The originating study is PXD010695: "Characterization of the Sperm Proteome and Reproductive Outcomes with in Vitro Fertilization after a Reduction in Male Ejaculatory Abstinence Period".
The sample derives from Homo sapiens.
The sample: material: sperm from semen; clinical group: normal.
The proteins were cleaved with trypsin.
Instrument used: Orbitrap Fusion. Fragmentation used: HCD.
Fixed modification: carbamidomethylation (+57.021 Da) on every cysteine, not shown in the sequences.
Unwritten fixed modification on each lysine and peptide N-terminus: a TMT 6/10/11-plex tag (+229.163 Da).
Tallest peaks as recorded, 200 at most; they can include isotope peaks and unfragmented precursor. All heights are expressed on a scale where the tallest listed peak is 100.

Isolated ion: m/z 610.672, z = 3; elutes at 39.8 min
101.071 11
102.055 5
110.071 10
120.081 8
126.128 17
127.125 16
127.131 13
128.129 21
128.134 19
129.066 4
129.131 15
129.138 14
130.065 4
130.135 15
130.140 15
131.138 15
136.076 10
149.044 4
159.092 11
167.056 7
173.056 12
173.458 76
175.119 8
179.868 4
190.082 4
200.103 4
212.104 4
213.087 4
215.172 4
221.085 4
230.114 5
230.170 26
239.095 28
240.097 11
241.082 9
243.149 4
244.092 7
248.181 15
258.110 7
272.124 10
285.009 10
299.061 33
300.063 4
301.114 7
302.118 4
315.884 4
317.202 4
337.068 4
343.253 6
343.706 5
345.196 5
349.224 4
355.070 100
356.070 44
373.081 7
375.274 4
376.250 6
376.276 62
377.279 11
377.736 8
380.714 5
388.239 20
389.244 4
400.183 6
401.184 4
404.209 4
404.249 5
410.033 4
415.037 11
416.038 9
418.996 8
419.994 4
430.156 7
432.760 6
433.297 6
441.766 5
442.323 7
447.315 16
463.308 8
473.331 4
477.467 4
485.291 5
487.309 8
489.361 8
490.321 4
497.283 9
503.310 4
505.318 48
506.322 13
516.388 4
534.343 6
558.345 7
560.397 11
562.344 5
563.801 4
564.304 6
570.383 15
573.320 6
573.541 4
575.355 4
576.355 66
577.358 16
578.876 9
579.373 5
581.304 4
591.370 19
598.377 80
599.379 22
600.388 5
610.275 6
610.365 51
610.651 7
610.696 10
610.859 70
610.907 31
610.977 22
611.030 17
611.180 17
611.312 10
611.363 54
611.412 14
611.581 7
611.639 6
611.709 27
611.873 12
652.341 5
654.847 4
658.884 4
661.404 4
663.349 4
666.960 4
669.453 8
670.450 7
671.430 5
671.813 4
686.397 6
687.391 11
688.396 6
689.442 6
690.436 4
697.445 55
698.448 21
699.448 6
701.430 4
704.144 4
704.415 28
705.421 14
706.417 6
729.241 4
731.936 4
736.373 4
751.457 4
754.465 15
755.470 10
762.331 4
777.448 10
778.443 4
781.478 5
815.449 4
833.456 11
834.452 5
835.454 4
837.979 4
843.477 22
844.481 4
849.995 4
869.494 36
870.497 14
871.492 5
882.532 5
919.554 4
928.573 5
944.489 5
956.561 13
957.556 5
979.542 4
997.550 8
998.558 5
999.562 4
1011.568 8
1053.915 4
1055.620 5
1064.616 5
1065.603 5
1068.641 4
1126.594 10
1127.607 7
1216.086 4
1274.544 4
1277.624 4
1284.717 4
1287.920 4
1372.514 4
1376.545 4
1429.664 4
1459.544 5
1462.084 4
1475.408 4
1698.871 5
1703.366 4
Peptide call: SAPIVGDQEQAEK, secure
Elemental formula: C73[13C]8H134N18[15N]2O27 | Calculated monoisotopic mass: 1828.9936 Da | Bond coverage: 12 of 12 | Protein: A-kinase anchor protein 3 (AKAP3, O75969) | Protein positions: 575-587 | Species: Homo sapiens
Peak assignments:
mz,ion
101.07,imm. Q
102.06,imm. E
126.13,reporter
127.13,reporter
127.13,reporter
128.13,reporter
128.13,reporter
129.13,reporter
129.14,reporter
130.14,reporter
130.14,reporter
131.14,reporter
230.17,whole tag
272.12,internal VGD
301.11,internal GDQ
317.20,b1
343.71,y4-H2O(2+)
376.28,y1
377.28,y1 M+1
388.24,b2
389.24,b2 M+1
400.18,internal VGDQ
430.16,internal GDQE
485.29,b3
487.31,y2-H2O
505.32,y2
506.32,y2 M+1
558.35,y3-H2O
570.38,a4
576.36,y3
577.36,y3 M+1
598.38,b4
599.38,b4 M+1
600.39,b4 M+2
669.45,a5
686.40,y4-H2O
687.39,y4-NH3
688.40,y4-NH3 M+1
697.45,b5
698.45,b5 M+1
699.45,b5 M+2
704.42,y4
705.42,y4 M+1
706.42,y4 M+2
754.47,b6
755.47,b6 M+1
815.45,y5-H2O
833.46,y5
869.49,b7
870.50,b7 M+1
944.49,y6-NH3
979.54,b8-H2O
997.55,b8
998.56,b8 M+1
999.56,b8 M+2
1126.59,b9
1127.61,b9 M+1